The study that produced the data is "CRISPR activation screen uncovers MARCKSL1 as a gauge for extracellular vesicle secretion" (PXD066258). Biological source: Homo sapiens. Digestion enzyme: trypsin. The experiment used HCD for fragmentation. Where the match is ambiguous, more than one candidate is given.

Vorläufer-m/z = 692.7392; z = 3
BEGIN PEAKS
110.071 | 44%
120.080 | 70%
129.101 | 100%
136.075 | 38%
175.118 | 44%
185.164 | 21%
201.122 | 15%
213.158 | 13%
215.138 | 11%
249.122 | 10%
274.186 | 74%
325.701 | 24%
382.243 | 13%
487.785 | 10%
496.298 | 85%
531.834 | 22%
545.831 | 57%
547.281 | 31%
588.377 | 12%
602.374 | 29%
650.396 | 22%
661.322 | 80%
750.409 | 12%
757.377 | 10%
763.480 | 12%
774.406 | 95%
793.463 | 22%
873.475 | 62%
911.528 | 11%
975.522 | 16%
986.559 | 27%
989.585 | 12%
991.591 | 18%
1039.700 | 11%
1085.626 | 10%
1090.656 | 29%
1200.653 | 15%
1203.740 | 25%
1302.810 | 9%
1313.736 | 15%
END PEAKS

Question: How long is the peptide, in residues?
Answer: Residue count: 19.

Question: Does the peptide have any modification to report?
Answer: No, there is none to report.

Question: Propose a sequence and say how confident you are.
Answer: KISAIHILDVLVLNGTDVR
Assignment confidence: 0.99

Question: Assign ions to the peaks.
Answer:
774.406 → y7
496.298 → b9^2+
661.322 → y6
274.186 → y2
873.475 → y8
545.831 → b10^2+
175.118 → y1
110.071 → imm. H
547.281 → y5
1090.656 → b10
602.374 → b11^2+
986.559 → y9
1203.740 → b11
325.701 → b6^2+
650.396 → b6
185.164 → int VL-CO
991.591 → b9
1200.653 → y11
201.122 → int IS
1313.736 → y12
382.243 → b7^2+
213.158 → int VL
763.480 → b7
757.377 → y7-NH3
1085.626 → y10
487.785 → b9-NH3^2+
1302.810 → b12